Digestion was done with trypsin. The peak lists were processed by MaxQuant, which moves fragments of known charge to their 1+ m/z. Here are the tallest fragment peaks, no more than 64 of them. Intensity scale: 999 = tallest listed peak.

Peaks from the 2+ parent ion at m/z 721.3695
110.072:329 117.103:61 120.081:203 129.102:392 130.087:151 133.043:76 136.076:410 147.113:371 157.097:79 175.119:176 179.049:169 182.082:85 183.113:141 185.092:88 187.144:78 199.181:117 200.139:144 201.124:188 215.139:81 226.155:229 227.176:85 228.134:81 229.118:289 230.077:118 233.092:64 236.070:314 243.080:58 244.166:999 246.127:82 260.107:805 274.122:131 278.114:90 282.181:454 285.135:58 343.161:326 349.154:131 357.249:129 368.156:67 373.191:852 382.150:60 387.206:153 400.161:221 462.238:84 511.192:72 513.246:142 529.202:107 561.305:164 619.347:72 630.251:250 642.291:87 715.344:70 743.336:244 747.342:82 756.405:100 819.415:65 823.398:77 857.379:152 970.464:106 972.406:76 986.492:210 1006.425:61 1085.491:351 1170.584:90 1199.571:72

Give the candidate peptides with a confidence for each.
LDNLTEHFDIPK
Confidence in the match: 99%

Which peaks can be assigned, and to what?
- H immonium, 110.072
- F immonium, 120.081
- y1-H2O, 129.102
- y1-NH3, 130.087
- y1, 147.113
- a2, 201.124
- y2-H2O, 226.155
- b2, 229.118
- y2, 244.166
- b3, 343.161
- y3, 357.249
- internal TEH, 368.156
- internal HFD, 400.161
- internal HFDI, 513.246
- internal EHFD, 529.202
- y5, 619.347
- y6, 756.405
- b7, 823.398
- b8, 970.464
- y8, 986.492
- b9, 1085.491

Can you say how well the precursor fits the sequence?
Theoretical m/z 721.3697; mass error -0.3 ppm.

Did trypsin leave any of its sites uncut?
Zero missed sites.

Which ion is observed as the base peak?
The m/z 244.166 peak is y2, meaning the last 2 residues (PK), charge 1+.